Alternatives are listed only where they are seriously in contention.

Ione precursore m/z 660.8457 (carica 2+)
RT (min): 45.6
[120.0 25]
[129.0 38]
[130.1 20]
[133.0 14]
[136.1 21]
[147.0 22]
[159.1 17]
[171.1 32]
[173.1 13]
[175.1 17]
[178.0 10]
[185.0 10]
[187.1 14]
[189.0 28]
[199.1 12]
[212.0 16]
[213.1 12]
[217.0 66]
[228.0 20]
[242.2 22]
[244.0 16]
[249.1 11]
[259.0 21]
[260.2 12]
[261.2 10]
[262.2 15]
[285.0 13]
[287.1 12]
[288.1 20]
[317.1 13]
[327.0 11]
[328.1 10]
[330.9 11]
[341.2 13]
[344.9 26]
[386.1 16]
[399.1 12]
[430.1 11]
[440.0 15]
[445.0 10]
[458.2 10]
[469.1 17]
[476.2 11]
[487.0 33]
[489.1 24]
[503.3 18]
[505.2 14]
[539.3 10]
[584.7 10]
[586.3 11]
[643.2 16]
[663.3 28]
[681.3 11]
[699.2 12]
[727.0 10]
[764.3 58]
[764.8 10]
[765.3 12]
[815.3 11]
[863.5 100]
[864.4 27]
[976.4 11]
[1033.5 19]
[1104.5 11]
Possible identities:
- TDAGLVTC(cam)GSVLK: 0.99
Modified residues: carbamidomethylation on C8
Molecular formula: C55H97N15O20S
Calculated mass: 1319.6755 Da
Error: +1.0 ppm
Matched intensity: 45%
Bonds covered: 8 of 12
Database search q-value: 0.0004
Measured neutral mass: 1319.677 Da
Peak labels:
* 863.5 = y8
* 217.0 = b2
* 764.3 = y7
* 129.0 = y1-H2O
* 189.0 = a2
* 663.3 = y6
* 864.4 = y8 iso1
* 242.2 = y2-H2O
* 147.0 = y1
* 288.1 = b3
* 1033.5 = y10
* 503.3 = y5
* 341.2 = y3-H2O
* 317.1 = a4
* 199.1 = b2-H2O
* 1104.5 = y11
* 976.4 = y9
* 327.0 = b4-H2O
* 458.2 = b5
* 539.3 = b6-H2O

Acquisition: enzyme=trypsin. Fragmentation = HCD. Expect fragment mass errors of up to 0.5 m/z.